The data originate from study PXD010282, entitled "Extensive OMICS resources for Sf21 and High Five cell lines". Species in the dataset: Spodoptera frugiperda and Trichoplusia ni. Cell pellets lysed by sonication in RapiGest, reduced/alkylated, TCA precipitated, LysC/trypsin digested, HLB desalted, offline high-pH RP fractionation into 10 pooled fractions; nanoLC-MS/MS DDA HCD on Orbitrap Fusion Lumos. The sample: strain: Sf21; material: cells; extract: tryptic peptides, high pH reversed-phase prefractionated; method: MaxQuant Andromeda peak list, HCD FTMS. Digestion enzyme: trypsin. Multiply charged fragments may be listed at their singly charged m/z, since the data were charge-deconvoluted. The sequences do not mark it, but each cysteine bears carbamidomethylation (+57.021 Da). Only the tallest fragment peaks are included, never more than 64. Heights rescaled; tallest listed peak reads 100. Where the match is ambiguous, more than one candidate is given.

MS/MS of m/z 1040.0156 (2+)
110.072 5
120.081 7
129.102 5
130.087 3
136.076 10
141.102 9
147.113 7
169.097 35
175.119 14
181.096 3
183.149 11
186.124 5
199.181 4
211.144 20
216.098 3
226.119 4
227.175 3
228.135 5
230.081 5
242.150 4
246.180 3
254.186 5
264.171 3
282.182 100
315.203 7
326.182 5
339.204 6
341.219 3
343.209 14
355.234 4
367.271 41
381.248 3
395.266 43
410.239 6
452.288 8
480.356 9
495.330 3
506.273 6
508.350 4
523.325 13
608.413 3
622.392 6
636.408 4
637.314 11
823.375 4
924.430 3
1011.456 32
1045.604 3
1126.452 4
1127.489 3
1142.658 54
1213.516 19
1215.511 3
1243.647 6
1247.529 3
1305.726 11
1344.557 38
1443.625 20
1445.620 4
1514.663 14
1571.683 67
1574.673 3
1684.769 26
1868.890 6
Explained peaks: 136.076 Y immonium | 141.102 internal PA-CO | 169.097 internal PA | 175.119 y1 | 183.149 a2 | 199.181 internal LI-CO | 211.144 b2 | 227.175 internal LI | 228.135 internal GAV | 242.150 internal IGA | 254.186 a3 | 264.171 b3-H2O | 282.182 b3 | 326.182 y3-NH3 | 341.219 internal IGAV | 343.209 y3 | 355.234 internal ALIG | 367.271 a4 | 395.266 b4 | 452.288 internal PALIG | 480.356 a5 | 506.273 y4 | 508.350 b5 | 523.325 internal PALIGA | 608.413 a7 | 636.408 b7 | 637.314 y5 | 823.375 y7 | 924.430 y8 | 1011.456 y9 | 1213.516 y11 | 1344.557 y12 | 1443.625 y13 | 1514.663 y14 | 1571.683 y15 | 1684.769 y16 | 1868.890 y18
Leading candidate: LPALIGAVMSDSTGEMYPAR, probability 99%
Modified residues: none
Elemental formula: C90H147N23O29S2
Calculated mass: 2078.0176 Da
Precursor mass error: -0.5 ppm
Backbone bonds with an ion: 15 of 19
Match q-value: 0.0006
Measured neutral mass: 2078.017 Da
Order not shown by the fragments: L1-P2, S10-D11, G14-E15, P18-A19